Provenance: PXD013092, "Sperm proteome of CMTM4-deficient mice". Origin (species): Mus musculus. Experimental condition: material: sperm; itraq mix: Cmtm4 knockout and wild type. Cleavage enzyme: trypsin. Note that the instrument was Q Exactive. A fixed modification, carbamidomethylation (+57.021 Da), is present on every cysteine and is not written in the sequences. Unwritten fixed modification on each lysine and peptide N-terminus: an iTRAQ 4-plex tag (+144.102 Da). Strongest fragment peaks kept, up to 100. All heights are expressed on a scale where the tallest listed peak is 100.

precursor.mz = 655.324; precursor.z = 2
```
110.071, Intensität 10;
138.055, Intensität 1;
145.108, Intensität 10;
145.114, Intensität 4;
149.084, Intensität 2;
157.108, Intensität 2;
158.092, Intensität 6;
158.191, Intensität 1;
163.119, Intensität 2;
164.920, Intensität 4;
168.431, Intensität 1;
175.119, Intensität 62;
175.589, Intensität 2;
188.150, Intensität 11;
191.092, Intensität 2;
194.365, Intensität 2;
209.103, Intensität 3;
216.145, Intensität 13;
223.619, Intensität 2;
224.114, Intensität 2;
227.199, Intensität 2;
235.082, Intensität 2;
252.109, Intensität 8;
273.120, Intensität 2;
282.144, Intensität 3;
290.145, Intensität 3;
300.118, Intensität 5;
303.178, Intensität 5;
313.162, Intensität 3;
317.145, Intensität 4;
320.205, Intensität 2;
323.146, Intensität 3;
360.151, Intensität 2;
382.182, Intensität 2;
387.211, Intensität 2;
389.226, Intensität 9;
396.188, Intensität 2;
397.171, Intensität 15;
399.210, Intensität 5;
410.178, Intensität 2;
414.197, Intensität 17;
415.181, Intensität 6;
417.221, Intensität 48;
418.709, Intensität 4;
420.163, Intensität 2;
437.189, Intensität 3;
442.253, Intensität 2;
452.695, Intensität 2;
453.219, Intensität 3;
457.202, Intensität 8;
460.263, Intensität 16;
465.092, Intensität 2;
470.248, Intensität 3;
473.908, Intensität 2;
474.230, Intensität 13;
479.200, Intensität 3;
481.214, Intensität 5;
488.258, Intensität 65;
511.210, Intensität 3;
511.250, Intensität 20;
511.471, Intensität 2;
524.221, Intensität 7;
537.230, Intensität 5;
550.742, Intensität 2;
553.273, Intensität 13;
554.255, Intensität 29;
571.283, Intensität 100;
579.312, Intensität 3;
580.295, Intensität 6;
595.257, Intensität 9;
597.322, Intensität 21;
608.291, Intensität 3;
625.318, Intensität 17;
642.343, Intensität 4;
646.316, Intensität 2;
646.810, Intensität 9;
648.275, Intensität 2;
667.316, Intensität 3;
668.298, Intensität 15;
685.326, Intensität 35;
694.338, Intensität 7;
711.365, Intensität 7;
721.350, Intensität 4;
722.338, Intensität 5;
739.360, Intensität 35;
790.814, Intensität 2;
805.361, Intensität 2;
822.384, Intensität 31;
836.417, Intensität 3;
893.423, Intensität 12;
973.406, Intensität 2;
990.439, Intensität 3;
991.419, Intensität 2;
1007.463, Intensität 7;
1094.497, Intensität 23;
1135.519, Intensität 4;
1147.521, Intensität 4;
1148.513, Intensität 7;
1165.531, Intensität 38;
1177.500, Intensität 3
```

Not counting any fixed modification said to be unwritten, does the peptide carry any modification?
No reportable modification.

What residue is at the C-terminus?
R (arginine).

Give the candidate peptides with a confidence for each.
ASNAHNPPSDR
Probability: 99%
Alternative assignments: none found

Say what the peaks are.
y1 = 175.119 | y2 = 290.145 | y4 = 474.230 | y5 = 571.283 | y6 = 685.326 | y7 = 822.384 | y8 = 893.423 | y9 = 1007.463 | y10 = 1094.497 | b1 = 216.145 | b2 = 303.178 | b3 = 417.221 | b4 = 488.258 | b5 = 625.318 | b5^2+ = 313.162 | b6 = 739.360 | b7 = 836.417 | b7^2+ = 418.709 | b10 = 1135.519 | y1-H2O = 157.108 | y1-NH3 = 158.092 | y2-NH3 = 273.120 | y3-NH3 = 360.151 | y4-NH3 = 457.202 | y5-H2O = 553.273 | y5-NH3 = 554.255 | y6-H2O = 667.316 | y6-NH3 = 668.298 | y7-NH3 = 805.361 | y9-NH3 = 990.439 | b3-H2O = 399.210 | b4-H2O = 470.248 | b5-NH3 = 608.291 | b6-H2O = 721.350 | b6-NH3 = 722.338 | a1 = 188.150 | a3 = 389.226 | a4 = 460.263 | a5 = 597.322 | a6 = 711.365 | precursor-H2O^2+ = 646.316 | precursor-NH3^2+ = 646.810 | internal AH = 209.103 | internal HN-CO = 224.114 | internal HN = 252.109 | internal PPS = 282.144 | internal PSD = 300.118 | internal NAH = 323.146 | internal NPPS = 396.188 | internal PPSD = 397.171 | internal SNAH = 410.178 | internal NAHN = 437.189 | Imm-H = 110.071 | intact tag = 145.108

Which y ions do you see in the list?
y1, y2, y4, y5, y6, y7, y8, y9 and y10.

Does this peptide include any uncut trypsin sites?
No site was missed.

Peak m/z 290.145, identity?
mz=290.145; ion=y2; description=the last 2 residues (DR), charge 1+

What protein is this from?
Monocarboxylate transporter 2 (Slc16a7, O70451), residues 468 to 478.